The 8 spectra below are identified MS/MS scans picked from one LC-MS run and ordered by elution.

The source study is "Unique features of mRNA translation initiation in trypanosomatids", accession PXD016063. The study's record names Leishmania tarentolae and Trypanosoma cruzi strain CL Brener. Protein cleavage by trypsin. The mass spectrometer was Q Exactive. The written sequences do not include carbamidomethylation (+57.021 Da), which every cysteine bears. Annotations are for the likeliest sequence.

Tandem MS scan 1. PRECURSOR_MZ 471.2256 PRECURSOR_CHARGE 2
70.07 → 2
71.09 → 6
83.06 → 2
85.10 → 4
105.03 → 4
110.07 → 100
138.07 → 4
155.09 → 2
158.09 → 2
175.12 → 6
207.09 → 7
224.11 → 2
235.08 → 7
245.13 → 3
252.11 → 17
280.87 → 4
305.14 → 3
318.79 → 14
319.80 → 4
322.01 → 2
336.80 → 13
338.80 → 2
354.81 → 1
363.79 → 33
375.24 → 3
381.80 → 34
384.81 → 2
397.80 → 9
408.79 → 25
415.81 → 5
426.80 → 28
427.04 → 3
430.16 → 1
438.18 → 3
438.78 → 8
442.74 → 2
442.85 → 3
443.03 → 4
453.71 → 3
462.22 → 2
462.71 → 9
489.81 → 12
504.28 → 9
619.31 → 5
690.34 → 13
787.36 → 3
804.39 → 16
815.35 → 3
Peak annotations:
175.12	y1
375.24	y3
504.28	y4
619.31	y5
690.34	y6
804.39	y7
252.11	b2
438.18	b4
158.09	y1-NH3
245.13	y2-NH3
787.36	y7-NH3
235.08	b2-NH3
305.14	b3-H2O
224.11	a2
462.22	prec-H2O^2
462.71	prec-NH3^2
430.16	int NADE
110.07	imm. H
Top hit: HNADELSR, probability 99%
Calculated mass: 940.4363 Da; Intensity explained: 46%

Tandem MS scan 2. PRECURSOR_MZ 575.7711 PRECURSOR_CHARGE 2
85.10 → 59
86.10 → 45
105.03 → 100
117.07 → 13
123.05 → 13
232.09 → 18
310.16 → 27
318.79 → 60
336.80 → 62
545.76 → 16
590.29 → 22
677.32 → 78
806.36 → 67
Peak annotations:
590.29	y5
677.32	y6
806.36	y7
232.09	b3
117.07	a2
86.10	imm. L/I
Top hit: SGSIESGETQR, probability 90%
Calculated mass: 1149.5262 Da; Intensity explained: 42%; Species: Trypanosoma cruzi

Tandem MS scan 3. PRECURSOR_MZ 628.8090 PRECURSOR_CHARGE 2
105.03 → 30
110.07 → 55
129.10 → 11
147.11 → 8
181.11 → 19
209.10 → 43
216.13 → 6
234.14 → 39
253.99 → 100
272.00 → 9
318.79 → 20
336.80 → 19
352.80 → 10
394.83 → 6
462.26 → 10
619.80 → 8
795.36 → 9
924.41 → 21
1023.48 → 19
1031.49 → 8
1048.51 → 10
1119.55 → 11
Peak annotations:
147.11	y1
234.14	y2
462.26	y4
1048.51	y9
1119.55	y10
209.10	b2
795.36	b7
924.41	b8
1023.48	b9
129.10	y1-H2O
216.13	y2-H2O
1031.49	y9-NH3
181.11	a2
619.80	prec-H2O^2
110.07	imm. H
Top hit: HAQETLDEVSK, probability 99%
Calculated mass: 1255.6044 Da; Intensity explained: 58%; Species: Trypanosoma cruzi

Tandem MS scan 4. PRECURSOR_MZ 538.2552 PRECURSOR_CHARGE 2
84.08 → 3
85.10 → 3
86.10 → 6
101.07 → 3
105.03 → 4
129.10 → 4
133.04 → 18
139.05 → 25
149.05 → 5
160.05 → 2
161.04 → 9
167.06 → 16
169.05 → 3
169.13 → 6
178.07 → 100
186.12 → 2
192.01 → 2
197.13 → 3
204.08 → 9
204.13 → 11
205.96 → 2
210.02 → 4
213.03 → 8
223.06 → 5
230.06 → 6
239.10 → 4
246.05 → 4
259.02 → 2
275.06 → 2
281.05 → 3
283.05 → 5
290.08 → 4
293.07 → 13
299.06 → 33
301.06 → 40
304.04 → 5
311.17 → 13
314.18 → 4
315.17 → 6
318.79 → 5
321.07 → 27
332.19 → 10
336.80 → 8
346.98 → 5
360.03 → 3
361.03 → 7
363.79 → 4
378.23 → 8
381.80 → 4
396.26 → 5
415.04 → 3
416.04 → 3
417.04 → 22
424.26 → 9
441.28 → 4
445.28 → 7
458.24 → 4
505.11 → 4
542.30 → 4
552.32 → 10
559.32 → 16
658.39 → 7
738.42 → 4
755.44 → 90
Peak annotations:
204.13	y2
332.19	y3
445.28	y4
559.32	y5
658.39	y6
755.44	y7
378.23	y7^2
458.24	y8^2
321.07	b2
129.10	y1-H2O
186.12	y2-H2O
314.18	y3-H2O
315.17	y3-NH3
542.30	y5-NH3
738.42	y7-NH3
133.04	a1
293.07	a2
311.17	int PVN
424.26	int PVNL
552.32	int PVNLQ
84.08	imm. K-NH3
86.10	imm. L/I
101.07	imm. Q
Top hit: CCPVNLQGK, probability 99%
Calculated mass: 1074.4950 Da; Intensity explained: 42%; Species: Trypanosoma cruzi

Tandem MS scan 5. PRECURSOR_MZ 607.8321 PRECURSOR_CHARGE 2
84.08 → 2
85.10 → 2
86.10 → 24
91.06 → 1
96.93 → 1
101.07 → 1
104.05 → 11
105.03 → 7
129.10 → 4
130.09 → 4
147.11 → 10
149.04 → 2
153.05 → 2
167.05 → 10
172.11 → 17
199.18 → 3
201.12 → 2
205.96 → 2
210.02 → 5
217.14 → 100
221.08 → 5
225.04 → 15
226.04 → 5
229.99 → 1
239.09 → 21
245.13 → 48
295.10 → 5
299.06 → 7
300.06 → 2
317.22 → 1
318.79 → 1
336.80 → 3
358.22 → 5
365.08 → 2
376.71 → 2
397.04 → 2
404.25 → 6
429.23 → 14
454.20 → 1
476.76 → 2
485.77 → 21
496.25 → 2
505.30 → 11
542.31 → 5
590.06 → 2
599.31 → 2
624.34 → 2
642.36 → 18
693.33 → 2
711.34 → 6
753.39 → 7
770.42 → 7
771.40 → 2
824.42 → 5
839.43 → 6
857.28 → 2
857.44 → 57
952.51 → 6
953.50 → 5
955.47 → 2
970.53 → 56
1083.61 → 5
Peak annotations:
147.11	y1
317.22	y3
404.25	y4
505.30	y5
642.36	y6
770.42	y7
857.44	y8
429.23	y8^2
970.53	y9
485.77	y9^2
1083.61	y10
542.31	y10^2
245.13	b2
358.22	b3
955.47	b9
129.10	y1-H2O
130.09	y1-NH3
624.34	y6-H2O
753.39	y7-NH3
376.71	y7-H2O^2
839.43	y8-H2O
952.51	y9-H2O
953.50	y9-NH3
476.76	y9-H2O^2
217.14	a2
599.31	prec-NH3^2
201.12	int IS
84.08	imm. K-NH3
86.10	imm. L/I
101.07	imm. Q
104.05	imm. M
Top hit: MIISQHTSGLK, probability 99%
Calculated mass: 1213.6489 Da; Intensity explained: 76%; Species: Trypanosoma cruzi

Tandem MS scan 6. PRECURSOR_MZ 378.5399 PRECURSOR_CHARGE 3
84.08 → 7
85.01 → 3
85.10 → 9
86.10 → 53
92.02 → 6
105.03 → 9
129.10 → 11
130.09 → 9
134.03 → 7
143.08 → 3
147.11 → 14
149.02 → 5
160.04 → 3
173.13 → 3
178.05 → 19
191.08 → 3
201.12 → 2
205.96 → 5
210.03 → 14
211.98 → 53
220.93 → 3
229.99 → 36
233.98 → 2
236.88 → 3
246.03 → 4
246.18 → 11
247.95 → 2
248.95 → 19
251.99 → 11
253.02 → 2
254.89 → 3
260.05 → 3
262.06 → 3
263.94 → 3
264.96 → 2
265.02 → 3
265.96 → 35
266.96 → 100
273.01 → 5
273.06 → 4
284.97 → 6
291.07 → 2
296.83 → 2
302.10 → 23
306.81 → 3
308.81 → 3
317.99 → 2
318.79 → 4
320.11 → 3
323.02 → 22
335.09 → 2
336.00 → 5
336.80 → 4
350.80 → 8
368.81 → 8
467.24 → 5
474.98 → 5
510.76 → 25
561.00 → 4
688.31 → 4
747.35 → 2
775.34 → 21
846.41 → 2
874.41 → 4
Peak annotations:
147.11	y1
246.18	y2
467.24	y8^2
510.76	y9^2
201.12	b2
129.10	y1-H2O
130.09	y1-NH3
173.13	a2
84.08	imm. K-NH3
86.10	imm. L/I
Top hit: ISMDRVGEVK, probability 90%
Calculated mass: 1132.5910 Da; Intensity explained: 21%

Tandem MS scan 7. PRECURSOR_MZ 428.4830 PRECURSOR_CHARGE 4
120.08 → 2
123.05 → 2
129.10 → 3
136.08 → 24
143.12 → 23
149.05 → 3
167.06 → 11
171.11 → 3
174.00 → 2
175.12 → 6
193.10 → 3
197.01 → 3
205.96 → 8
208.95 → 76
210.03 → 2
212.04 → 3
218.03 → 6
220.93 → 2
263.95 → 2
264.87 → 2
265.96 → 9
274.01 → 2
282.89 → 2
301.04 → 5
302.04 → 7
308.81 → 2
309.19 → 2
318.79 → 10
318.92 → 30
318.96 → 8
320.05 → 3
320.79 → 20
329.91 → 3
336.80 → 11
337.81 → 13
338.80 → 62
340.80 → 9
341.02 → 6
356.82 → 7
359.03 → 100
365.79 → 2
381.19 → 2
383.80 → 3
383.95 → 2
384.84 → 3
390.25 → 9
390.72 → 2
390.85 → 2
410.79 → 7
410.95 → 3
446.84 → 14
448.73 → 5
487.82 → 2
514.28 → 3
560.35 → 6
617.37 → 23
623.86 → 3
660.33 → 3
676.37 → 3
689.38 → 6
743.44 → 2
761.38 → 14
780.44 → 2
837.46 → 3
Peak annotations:
175.12	y1
390.25	y3
560.35	y5
617.37	y6
309.19	y6^2
780.44	y7
390.72	y7^2
837.46	y8
623.86	y12^2
689.38	y13^2
514.28	y14^3
171.11	b2
143.12	a2
136.08	imm. Y
Top hit: AVYMRPGVGYGGLSKR, probability 99%
Calculated mass: 1709.9035 Da; Intensity explained: 19%

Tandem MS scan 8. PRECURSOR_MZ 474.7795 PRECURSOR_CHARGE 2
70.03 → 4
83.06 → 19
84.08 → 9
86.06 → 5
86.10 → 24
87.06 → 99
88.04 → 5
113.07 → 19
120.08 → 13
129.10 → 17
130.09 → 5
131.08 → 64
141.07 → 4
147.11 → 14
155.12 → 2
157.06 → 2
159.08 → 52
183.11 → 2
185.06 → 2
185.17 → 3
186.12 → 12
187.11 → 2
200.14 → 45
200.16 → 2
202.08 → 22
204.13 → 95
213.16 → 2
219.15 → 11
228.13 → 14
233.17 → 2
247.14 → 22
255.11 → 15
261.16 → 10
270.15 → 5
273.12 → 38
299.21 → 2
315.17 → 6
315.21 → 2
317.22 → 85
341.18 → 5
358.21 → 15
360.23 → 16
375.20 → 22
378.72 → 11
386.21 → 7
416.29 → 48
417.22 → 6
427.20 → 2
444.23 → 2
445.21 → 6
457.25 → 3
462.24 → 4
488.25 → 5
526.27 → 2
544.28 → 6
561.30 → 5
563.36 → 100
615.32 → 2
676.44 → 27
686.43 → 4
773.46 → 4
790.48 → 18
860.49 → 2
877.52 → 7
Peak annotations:
147.11	y1
204.13	y2
317.22	y3
416.29	y4
563.36	y5
676.44	y6
790.48	y7
877.52	y8
159.08	b2
273.12	b3
386.21	b4
129.10	y1-H2O
130.09	y1-NH3
186.12	y2-H2O
187.11	y2-NH3
299.21	y3-H2O
773.46	y7-NH3
860.49	y8-NH3
141.07	b2-H2O
255.11	b3-H2O
615.32	b6-NH3
131.08	a2
358.21	a4
185.17	int VI-CO
200.14	int NI-CO
202.08	int SN
213.16	int VI
219.15	int FV-CO
228.13	int NI
233.17	int IF-CO
247.14	int FV
261.16	int IF
315.17	int SNI
360.23	int IFV
375.20	int NIF
462.24	int SNIF
84.08	imm. K-NH3
86.10	imm. L/I
87.06	imm. N
120.08	imm. F
Top hit: ASNIFVIGK, probability 99%
Calculated mass: 947.5440 Da; Intensity explained: 89%; Species: Trypanosoma cruzi